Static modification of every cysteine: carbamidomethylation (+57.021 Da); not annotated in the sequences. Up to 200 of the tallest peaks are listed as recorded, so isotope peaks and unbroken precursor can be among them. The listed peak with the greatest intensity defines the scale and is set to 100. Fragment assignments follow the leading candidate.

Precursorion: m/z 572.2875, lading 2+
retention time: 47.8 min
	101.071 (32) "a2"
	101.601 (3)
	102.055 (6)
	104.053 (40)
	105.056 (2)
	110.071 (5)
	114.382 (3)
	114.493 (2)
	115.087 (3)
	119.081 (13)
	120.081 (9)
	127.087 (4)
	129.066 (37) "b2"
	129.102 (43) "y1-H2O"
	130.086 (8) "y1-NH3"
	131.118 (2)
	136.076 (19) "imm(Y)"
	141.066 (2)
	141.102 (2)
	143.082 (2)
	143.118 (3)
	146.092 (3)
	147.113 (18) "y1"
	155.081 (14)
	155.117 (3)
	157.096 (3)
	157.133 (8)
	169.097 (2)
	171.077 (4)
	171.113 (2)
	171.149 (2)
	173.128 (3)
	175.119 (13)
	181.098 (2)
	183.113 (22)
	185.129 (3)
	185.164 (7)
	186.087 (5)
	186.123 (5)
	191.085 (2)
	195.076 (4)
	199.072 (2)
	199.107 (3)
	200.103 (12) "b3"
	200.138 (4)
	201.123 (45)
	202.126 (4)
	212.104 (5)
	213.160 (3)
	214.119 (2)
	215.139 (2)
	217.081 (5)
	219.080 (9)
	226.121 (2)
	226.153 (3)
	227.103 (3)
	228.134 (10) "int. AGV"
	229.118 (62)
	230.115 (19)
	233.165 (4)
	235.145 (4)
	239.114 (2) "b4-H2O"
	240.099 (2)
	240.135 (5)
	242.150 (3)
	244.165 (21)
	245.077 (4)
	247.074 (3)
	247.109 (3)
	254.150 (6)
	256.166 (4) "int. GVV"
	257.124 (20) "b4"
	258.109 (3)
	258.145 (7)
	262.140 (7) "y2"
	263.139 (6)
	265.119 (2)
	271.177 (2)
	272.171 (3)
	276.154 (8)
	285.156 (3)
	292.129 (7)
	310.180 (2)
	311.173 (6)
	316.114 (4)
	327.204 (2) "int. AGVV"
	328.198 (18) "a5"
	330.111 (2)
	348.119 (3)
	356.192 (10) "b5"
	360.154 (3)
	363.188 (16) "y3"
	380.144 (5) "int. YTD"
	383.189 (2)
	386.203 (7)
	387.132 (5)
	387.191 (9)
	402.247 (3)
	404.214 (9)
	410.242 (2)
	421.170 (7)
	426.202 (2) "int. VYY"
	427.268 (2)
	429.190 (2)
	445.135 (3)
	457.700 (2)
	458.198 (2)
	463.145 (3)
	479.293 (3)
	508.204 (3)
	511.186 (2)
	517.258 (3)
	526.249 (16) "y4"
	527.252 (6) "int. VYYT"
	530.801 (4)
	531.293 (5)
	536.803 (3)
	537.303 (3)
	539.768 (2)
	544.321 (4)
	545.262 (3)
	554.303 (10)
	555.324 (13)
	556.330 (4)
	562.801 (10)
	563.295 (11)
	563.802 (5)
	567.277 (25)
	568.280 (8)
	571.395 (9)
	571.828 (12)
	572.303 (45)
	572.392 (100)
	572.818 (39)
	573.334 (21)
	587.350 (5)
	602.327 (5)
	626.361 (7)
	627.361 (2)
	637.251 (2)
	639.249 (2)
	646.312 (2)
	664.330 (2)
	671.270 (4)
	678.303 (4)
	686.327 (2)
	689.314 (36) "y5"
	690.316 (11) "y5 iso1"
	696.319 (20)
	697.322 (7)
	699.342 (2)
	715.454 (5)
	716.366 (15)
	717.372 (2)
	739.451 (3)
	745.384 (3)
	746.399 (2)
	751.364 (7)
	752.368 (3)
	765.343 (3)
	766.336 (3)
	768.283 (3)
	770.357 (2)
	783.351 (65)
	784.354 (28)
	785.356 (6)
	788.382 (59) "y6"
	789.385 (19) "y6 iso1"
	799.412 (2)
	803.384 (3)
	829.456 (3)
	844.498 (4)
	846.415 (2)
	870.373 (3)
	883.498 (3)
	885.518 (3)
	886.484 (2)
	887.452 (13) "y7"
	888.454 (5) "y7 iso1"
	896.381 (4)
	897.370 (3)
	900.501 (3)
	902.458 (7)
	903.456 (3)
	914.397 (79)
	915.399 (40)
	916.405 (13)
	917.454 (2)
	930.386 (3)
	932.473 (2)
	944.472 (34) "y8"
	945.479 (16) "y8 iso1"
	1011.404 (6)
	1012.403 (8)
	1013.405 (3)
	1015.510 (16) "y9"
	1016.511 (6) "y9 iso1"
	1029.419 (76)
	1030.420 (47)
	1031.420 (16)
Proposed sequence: GAAGVVYYTDK
Confidence in the match: secure
Mods: none
Chemical formula: C52H78N12O17
Theoretical neutral mass: 1142.5608 Da
Error: -0.3 ppm
Share of listed intensity explained: 25%
Bond coverage: 9 of 10
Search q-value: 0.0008
Observed mass: 1142.560 Da
Cleavage: one end was not made by the enzyme

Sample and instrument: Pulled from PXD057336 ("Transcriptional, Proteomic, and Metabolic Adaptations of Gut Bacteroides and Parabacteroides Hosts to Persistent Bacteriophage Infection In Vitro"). Protein digestion was performed with trypsin. Instrument used: Orbitrap Exploris 480. Fragmentation used: HCD.